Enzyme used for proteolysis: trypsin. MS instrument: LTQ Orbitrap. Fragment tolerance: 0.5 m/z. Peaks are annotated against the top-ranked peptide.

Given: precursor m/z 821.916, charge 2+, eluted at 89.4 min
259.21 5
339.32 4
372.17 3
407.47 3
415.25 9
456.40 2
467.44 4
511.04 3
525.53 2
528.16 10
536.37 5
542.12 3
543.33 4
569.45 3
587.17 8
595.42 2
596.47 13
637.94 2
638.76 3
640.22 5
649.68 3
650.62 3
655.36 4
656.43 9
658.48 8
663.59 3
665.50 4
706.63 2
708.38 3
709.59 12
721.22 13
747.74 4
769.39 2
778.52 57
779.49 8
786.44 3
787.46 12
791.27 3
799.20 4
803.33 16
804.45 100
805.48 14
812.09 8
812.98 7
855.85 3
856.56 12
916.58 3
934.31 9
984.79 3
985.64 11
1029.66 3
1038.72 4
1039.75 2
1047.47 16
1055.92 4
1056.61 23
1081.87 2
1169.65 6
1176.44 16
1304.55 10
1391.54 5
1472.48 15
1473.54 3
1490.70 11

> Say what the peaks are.
339.32: y3 +SVK(+6)
467.44: y4 +Q
596.47: y5 +E
709.59: y6 +L
856.56: y7 +F
985.64: y8 +E
1056.61: y9 +A
1169.65: y10 +I
587.17: b5
658.48: b6 +A
787.46: b7 +E
934.31: b8 +F
1047.47: b9 +L
1176.44: b10 +E
1304.55: b11 +Q
1391.54: b12 +S
1490.70: b13 +V
1038.72: y9-H2O
456.40: b4-H2O
569.45: b5-H2O
769.39: b7-H2O
916.58: b8-H2O
1029.66: b9-H2O
1039.75: y9-H2O iso1

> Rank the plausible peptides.
- DTEQIAEFLEQSVK(+6) (prob. 99%)

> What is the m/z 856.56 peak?
Ion: y7. m/z: 856.56. Corresponds to the last 7 residues (FLEQSVK), charge 1+.